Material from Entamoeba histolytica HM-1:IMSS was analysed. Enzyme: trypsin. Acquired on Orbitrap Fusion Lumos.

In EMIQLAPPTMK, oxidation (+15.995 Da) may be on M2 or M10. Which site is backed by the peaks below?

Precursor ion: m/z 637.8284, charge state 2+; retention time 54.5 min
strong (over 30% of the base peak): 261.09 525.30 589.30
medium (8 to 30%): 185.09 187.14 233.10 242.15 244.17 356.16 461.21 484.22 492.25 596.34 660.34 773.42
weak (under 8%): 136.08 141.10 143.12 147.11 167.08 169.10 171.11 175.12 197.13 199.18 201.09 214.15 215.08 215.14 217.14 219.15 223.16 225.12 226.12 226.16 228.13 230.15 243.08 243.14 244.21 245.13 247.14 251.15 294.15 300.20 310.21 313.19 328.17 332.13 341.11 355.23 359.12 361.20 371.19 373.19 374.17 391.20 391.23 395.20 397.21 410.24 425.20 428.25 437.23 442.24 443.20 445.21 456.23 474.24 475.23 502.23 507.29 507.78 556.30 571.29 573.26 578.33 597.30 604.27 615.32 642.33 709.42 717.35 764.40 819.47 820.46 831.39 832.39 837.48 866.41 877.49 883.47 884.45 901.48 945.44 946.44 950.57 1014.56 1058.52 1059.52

The modified residue is M10: EMIQLAPPTM[+15.9949]K. There is a fit between b2 at 261.09, y5 at 589.30 and y6 at 660.34 and M10, and none between b2 at 261.09, y5 at 589.30 and y6 at 660.34 and M2.

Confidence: 0.99
Labelled peaks:
mz,ion
147.11,y1
294.15,y2
395.20,y3
492.25,y4
589.30,y5
660.34,y6
773.42,y7
901.48,y8
1014.56,y9
261.09,b2
374.17,b3
502.23,b4
615.32,b5
230.15,y2-CH4SO
428.25,y4-CH4SO
474.24,y4-H2O
475.23,y4-NH3
525.30,y5-CH4SO
571.29,y5-H2O
596.34,y6-CH4SO
642.33,y6-H2O
709.42,y7-CH4SO
837.48,y8-CH4SO
883.47,y8-H2O
884.45,y8-NH3
442.24,y8-H2O 2+
950.57,y9-CH4SO
243.08,b2-H2O
356.16,b3-H2O
484.22,b4-H2O
597.30,b5-H2O
233.10,a2
141.10,int AP-CO
169.10,int AP
214.15,int IQ-CO
217.14,int MI-CO
242.15,int IQ
245.13,int MI
313.19,int QLA
355.23,int IQL
373.19,int MIQ
410.24,int QLAP
443.20,int PPTM[+15.9949]